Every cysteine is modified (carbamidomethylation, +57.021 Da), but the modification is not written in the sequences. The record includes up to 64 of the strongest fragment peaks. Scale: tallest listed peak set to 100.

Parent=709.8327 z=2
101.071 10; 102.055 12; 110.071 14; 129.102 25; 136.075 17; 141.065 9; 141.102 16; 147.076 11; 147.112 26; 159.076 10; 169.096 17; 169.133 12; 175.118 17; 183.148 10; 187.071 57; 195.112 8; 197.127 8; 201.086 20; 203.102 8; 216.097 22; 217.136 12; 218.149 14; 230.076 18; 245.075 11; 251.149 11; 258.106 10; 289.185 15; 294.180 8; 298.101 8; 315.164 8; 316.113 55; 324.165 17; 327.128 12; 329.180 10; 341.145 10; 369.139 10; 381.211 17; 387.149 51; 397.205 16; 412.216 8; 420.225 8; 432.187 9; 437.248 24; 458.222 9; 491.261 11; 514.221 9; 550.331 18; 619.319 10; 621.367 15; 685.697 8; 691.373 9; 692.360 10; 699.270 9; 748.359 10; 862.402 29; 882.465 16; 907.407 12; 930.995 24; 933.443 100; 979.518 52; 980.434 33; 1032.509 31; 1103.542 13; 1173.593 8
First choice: ADEAVANEQAMAAK (99%)
PTMs: none
Calculated mass: 1417.6507 Da
Error: +0.1 ppm
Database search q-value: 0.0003
Source protein: Dynein axonemal heavy chain 7 (LOC116288074, A0A6P8HD79)
Location: 2631-2644
Neutral mass: 1417.651 Da
What each peak is:
mz,ion
101.071,immonium Q
102.055,immonium E
129.102,y1-H2O
147.112,y1
159.076,a2
187.071,b2
201.086,int(EA)
218.149,y2
245.075,int(DE)
258.106,int(EQ)
289.185,y3
298.101,b3-H2O
316.113,b3
369.139,b4-H2O
387.149,b4
420.225,y4
458.222,y9-H2O^2+
491.261,y5
619.319,y6
748.359,y7
862.402,y8
933.443,y9
1032.509,y10
1103.542,y11

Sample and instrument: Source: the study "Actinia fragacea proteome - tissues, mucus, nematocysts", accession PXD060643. Sample from Actinia fragacea. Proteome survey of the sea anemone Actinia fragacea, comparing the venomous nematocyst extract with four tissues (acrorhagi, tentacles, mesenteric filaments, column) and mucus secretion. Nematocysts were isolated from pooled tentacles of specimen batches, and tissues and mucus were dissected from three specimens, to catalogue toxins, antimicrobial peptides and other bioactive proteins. Conditions of this sample: extract: SDT buffer protein extract, trypsin digest. Proteins were subjected to digestion with trypsin. MS used: Q Exactive HF.